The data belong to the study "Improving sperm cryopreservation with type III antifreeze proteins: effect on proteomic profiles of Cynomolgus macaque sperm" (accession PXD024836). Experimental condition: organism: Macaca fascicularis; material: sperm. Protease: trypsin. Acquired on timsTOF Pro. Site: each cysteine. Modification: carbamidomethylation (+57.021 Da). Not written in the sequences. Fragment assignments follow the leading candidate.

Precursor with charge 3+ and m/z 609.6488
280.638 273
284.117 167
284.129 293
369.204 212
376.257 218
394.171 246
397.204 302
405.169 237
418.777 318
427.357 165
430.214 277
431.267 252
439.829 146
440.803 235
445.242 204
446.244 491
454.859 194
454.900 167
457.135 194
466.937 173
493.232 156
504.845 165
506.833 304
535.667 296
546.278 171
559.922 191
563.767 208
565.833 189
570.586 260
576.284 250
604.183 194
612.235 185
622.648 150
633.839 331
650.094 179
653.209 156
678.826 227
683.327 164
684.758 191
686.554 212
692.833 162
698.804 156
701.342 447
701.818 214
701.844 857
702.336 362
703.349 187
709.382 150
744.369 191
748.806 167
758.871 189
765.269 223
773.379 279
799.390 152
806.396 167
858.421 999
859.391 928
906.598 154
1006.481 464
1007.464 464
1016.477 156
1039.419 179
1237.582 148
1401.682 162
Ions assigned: y4+ at 445.242 | y5+ at 576.284 | y7+ at 744.369 | y8+ at 858.421 | y13+ at 1401.682 | y13++ at 701.342 | b7+ at 709.382 | y13-NH3++ at 692.833 | y15-NH3++ at 806.396
Candidate: VVNLPADLFNS[Dehydrated]VMNVGR, probability 40%
Neutral mass: 1825.925 Da